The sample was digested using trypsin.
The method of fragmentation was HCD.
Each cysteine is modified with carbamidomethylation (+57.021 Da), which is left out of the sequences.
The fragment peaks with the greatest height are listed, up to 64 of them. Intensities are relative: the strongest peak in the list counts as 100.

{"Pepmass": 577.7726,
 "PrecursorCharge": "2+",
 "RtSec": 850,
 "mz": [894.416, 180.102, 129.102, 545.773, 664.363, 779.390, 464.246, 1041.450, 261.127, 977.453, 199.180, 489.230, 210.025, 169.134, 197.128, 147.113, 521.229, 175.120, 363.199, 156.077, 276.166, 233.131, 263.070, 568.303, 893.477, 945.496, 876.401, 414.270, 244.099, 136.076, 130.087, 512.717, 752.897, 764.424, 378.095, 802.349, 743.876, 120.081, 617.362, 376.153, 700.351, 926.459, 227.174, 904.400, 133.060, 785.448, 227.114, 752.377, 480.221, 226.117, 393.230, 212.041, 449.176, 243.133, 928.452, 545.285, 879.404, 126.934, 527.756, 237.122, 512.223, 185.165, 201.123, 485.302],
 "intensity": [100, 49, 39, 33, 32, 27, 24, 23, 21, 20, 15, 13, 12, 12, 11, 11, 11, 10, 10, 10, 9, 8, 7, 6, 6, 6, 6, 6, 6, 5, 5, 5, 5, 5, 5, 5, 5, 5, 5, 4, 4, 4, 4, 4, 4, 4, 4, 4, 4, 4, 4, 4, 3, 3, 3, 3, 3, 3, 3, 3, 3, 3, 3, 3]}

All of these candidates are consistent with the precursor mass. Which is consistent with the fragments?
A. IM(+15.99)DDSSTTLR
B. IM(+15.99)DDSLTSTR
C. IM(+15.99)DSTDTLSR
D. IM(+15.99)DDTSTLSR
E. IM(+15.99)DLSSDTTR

IM(+15.99)DDSLTSTR, listed as B. Matched fragment ions of the b and y series: 8 for A, 11 for B, 7 for C, 8 for D and 9 for E.

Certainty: 99%
Peaks accounted for: 175.120 [y1]; 197.128 [b2-CH4SO]; 201.123 [SL internal]; 233.131 [a2]; 261.127 [b2]; 263.070 [M(+15.99)D internal]; 276.166 [y2]; 363.199 [y3]; 376.153 [b3]; 378.095 [M(+15.99)DD internal]; 464.246 [y4]; 489.230 [y9-CH4SO++]; 512.223 [y9-H2O++]; 512.717 [y9-NH3++]; 521.229 [y9++]; 545.773 [p-CH4SO++]; 664.363 [y6]; 779.390 [y7]; 876.401 [y8-H2O]; 894.416 [y8]; 977.453 [y9-CH4SO]; 1041.450 [y9]